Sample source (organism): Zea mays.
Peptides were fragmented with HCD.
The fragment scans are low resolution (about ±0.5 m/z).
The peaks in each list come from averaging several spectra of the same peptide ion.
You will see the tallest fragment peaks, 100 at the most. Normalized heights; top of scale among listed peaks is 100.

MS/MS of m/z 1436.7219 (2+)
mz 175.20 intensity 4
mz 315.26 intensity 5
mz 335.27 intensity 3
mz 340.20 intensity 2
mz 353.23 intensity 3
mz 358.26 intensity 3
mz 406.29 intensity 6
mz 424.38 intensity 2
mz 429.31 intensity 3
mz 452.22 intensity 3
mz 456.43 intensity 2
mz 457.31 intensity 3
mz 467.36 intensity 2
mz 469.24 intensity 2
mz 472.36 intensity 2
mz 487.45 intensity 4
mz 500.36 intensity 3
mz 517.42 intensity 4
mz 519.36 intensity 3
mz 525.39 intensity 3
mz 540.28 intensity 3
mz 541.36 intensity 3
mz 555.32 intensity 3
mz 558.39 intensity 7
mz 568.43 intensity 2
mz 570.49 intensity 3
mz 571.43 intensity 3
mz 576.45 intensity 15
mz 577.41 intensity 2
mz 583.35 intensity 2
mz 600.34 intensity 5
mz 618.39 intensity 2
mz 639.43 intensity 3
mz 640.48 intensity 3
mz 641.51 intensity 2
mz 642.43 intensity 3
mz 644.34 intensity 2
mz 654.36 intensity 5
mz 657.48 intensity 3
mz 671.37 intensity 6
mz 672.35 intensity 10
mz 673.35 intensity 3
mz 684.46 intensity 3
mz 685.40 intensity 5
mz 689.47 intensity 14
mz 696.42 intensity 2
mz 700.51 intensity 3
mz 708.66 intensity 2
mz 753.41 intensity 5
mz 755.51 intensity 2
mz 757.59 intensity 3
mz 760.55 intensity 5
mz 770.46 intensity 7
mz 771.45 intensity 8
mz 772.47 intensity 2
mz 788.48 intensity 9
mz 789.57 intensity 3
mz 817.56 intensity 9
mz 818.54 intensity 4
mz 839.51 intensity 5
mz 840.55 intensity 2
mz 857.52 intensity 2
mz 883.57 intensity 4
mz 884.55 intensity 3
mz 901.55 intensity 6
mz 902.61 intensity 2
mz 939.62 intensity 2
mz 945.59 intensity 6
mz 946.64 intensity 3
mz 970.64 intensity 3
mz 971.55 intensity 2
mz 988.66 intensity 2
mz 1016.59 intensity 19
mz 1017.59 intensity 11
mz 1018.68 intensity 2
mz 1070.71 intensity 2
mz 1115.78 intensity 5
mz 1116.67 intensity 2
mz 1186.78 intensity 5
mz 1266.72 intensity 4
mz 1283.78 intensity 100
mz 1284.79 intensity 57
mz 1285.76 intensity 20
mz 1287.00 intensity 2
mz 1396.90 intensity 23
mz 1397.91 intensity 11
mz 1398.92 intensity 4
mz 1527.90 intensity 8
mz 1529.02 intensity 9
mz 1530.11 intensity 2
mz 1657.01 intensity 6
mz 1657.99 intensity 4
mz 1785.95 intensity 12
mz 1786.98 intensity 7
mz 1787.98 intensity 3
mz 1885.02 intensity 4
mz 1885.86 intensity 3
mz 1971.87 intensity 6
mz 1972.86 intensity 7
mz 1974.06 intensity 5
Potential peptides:
1) MAENATAVLSVEEMLPAVAQGAIGIAC[+57.0215]R: near certain
Modified residues: carbamidomethylation on C27 | Elemental formula: C121H206N34O40S3 | Share of listed intensity explained: 70% | Cleavages seen: 19 of 27 | Order not fixed by the main ion series: M1-A5, A7-V8, G21-I23, C27-R28
Peak identities: y2 (335.27), y3 (406.29), b4-NH3 (429.31), b5-NH3 (500.36), b5 (517.42), y4 (519.36), y5-H2O (558.39), y5 (576.45), y5 M+1 (577.41), b6-H2O (600.34), b6 (618.39), b7-NH3 (672.35), b7-NH3 M+1 (673.35), y6 or b7 (689.47), b8-H2O (770.46), b8-NH3 (771.45), b8-NH3 M+1 (772.47), b8 (788.48), b8 M+1 (789.57), y8 (817.56), y8 M+1 (818.54), b9-H2O (883.57), b9 (901.55), b9 M+1 (902.61), y9 (945.59), y9 M+1 (946.64), b10-H2O (970.64), b10 (988.66), y10 (1016.59), y10 M+1 (1017.59), b11-NH3 (1070.71), y11 (1115.78), y11 M+1 (1116.67), y12 (1186.78), y13-NH3 (1266.72), y13 (1283.78), y13 M+1 (1284.79), y14 (1396.90), y14 M+1 (1397.91), y15 (1527.90), y15 M+1 (1529.02), y16 (1657.01), y16 M+1 (1657.99), y17 (1785.95), y17 M+1 (1786.98), y18 (1885.02), y18 M+1 (1885.86)